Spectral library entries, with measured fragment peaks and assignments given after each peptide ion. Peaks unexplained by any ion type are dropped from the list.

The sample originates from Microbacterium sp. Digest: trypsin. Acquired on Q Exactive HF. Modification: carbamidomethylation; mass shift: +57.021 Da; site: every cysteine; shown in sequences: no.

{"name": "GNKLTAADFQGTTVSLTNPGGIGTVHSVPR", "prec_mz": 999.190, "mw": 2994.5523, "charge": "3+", "peaks": [[212.102, 8, "internal NP"], [272.171, 39, "y(2)"], [282.155, 8, "b(3)-H2O"], [283.138, 13, "b(3)-NH3"], [300.166, 9, "b(3)"], [302.172, 3, "internal TTV"], [325.186, 3, "internal PGGI"], [371.240, 6, "y(3)"], [395.241, 15, "b(4)-H2O"], [413.251, 25, "b(4)"], [458.272, 16, "y(4)"], [514.297, 7, "b(5)"], [585.336, 7, "b(6)"], [595.330, 16, "y(5)"], [656.372, 9, "b(7)"], [694.396, 4, "y(6)"], [771.396, 9, "b(8)"], [795.446, 3, "y(7)"], [852.462, 35, "y(8)"], [918.459, 2, "b(9)"], [965.547, 8, "y(9)"], [1022.558, 15, "y(10)"], [1046.518, 4, "b(10)"], [1079.599, 12, "y(11)"], [1158.642, 2, "y(12)-H2O"], [1159.640, 3, "y(12)-NH3"], [1176.645, 100, "y(12)"], [1290.697, 25, "y(13)"], [1391.730, 20, "y(14)"], [1404.703, 7, "b(14)"], [1504.812, 3, "y(15)"], [1591.855, 17, "y(16)"], [1819.926, 3, "b(18)"]]}
Conf.: 0.99

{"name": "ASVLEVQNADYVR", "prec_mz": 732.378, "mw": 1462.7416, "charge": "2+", "peaks": [[101.072, 23, "Imm-Q"], [136.076, 29, "Imm-Y"], [175.119, 58, "y(1)"], [240.135, 100, "b(3)-H2O"], [258.146, 35, "b(3)"], [737.353, 23, "y(6)"], [865.419, 83, "y(7)"], [964.487, 94, "y(8)"], [1093.525, 77, "y(9)"], [1206.613, 19, "y(10)"]]}
Conf.: 0.99